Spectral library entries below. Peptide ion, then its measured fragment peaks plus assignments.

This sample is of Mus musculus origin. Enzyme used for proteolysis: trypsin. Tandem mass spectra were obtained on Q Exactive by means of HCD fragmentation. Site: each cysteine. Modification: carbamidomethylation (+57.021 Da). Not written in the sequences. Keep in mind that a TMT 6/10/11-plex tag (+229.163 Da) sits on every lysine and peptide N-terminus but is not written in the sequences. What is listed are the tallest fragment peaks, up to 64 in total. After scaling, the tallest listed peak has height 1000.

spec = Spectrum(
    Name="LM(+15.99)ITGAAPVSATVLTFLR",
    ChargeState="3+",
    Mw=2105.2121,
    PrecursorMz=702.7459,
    ions={
    101.0713: 67,
    110.0716: 65,
    120.0810: (159, "immonium F"),
    169.0970: (50, "internal AP"),
    169.1335: (750, "internal PV-CO"),
    173.1285: 79,
    175.1189: (317, "y1"),
    187.1076: (51, "internal VS"),
    197.1284: (316, "internal PV"),
    230.1701: (213, "tag ion"),
    242.1133: 101,
    245.6483: 65,
    248.1806: 62,
    249.1229: (57, "internal TF"),
    266.1497: (235, "internal PVS-H2O"),
    271.1762: (103, "y2-NH3"),
    284.1601: (213, "internal PVS"),
    288.2026: (62, "y2"),
    337.1866: 79,
    341.1819: 74,
    343.2537: (162, "b1"),
    343.7086: 220,
    344.1965: 52,
    352.7139: 70,
    372.2193: 246,
    376.2752: 195,
    381.2246: 132,
    416.7431: 154,
    418.2443: (69, "y3-NH3"),
    426.2910: (95, "b2-CH4SO"),
    435.2709: (124, "y3"),
    438.2343: 75,
    452.2621: 71,
    490.2890: (317, "b2"),
    500.7885: 51,
    536.3198: (223, "y4"),
    539.3742: (62, "b3-CH4SO"),
    575.3779: (64, "a3"),
    603.3737: (134, "b3"),
    604.3866: 83,
    640.4226: (53, "b4-CH4SO"),
    649.4028: (399, "y5"),
    654.3648: 54,
    697.4436: (235, "b5-CH4SO"),
    704.4216: (119, "b4"),
    740.4860: 144,
    748.4706: (253, "y6"),
    761.4417: (608, "b5"),
    768.4809: (403, "b6-CH4SO"),
    804.4847: (126, "a6"),
    811.5246: 63,
    832.4788: (709, "b6"),
    839.5176: (327, "b7-CH4SO"),
    849.5184: (360, "y7"),
    875.5216: (75, "a7"),
    903.5159: (1000, "b7"),
    920.5553: (225, "y8"),
    989.5769: (138, "y9-H2O"),
    1007.5873: (778, "y9"),
    1099.6378: (55, "b9"),
    1106.6556: (167, "y10"),
    1185.6982: (73, "y11-H2O"),
    1203.7080: (372, "y11"),
    1268.6417: 62
}
)
Confidence in the match: 99%

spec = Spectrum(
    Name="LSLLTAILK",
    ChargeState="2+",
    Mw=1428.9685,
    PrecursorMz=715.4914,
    ions={
    110.0716: 106,
    120.0811: 137,
    122.0967: 130,
    136.0758: 39,
    137.1325: 47,
    173.1496: 52,
    176.1597: 46,
    186.1531: 45,
    188.1597: 44,
    201.1235: 33,
    219.0570: 96,
    229.1669: 33,
    230.1703: (803, "tag ion"),
    245.0727: 80,
    248.1808: 72,
    301.2071: 39,
    315.2594: (145, "a1"),
    340.1460: 1000,
    343.2542: (213, "b1"),
    359.2132: 59,
    376.2756: (453, "y1"),
    402.2918: (41, "a2"),
    430.2504: 51,
    430.2863: (264, "b2"),
    444.3018: 49,
    472.2973: 38,
    489.3597: (217, "y2"),
    501.2865: 62,
    502.2903: 111,
    515.3751: (59, "a3"),
    523.3447: 114,
    525.3605: (37, "b3-H2O"),
    543.3701: (206, "b3"),
    545.3314: 36,
    572.3242: 109,
    573.3272: 264,
    579.3439: 46,
    585.3805: 32,
    591.3709: 37,
    602.4440: (119, "y3"),
    616.3696: 51,
    643.3594: 56,
    644.3643: 258,
    647.3778: 220,
    656.4542: (171, "b4"),
    673.4810: (116, "y4"),
    709.3754: 38,
    739.4926: (49, "b5-H2O"),
    757.5019: (121, "b5"),
    774.5280: (173, "y5"),
    792.4451: 133,
    805.4442: 40,
    810.5287: (84, "b6-H2O"),
    828.5389: (155, "b6"),
    887.6115: (64, "y6"),
    905.5289: 54,
    941.6237: (118, "b7"),
    1054.7062: (33, "b8"),
    1087.7289: (92, "y8"),
    1136.6210: 40,
    1272.8512: 84,
    1274.8567: 72,
    1275.8602: 80,
    1293.7489: 70
}
)
Confidence in the match: 99%

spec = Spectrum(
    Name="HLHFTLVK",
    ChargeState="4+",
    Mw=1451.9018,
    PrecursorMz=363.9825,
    ions={
    100.1126: 39,
    103.0547: 16,
    110.0716: (583, "immonium H"),
    120.0810: (347, "immonium F"),
    166.0611: 14,
    170.1208: 31,
    173.1497: 34,
    176.1597: 20,
    186.0913: 29,
    186.1530: 20,
    188.1597: 11,
    221.1286: (13, "internal FT-CO"),
    223.1553: (32, "internal LH-CO"),
    229.1669: 12,
    230.1702: (284, "tag ion"),
    231.1128: (26, "internal FT-H2O"),
    248.1807: 40,
    249.1233: (23, "internal FT"),
    251.1501: (20, "internal LH"),
    257.1396: (20, "internal HF-CO"),
    273.8323: 19,
    278.1894: 26,
    279.8359: 13,
    285.1345: (34, "internal HF"),
    286.1869: 24,
    287.1948: 34,
    288.8393: 11,
    294.6906: 23,
    295.1921: 692,
    300.1843: (15, "b3-H2O(2+)"),
    308.6880: 12,
    309.1895: (426, "b3(2+)"),
    324.1453: 15,
    331.2541: 47,
    339.2341: (59, "a1"),
    350.1610: 70,
    359.2490: (32, "y1-NH3"),
    366.2252: 15,
    366.2446: 12,
    367.2290: (398, "b1"),
    368.1716: 32,
    368.7263: 129,
    375.2720: 33,
    376.2756: (1000, "y1"),
    382.7238: (91, "b4(2+)"),
    384.2557: 23,
    410.2449: 28,
    411.2344: 57,
    419.2502: 13,
    423.7406: 14,
    424.2423: (354, "b5-H2O(2+)"),
    433.2476: (75, "b5(2+)"),
    436.3232: 15,
    452.3182: (72, "a2"),
    466.7872: 10,
    475.3442: (169, "y2"),
    479.3100: 18,
    480.3132: (520, "b2"),
    489.7892: (11, "b6(2+)"),
    589.3771: (63, "a3"),
    598.4232: 13,
    617.3719: (191, "b3")
}
)
Confidence in the match: 99%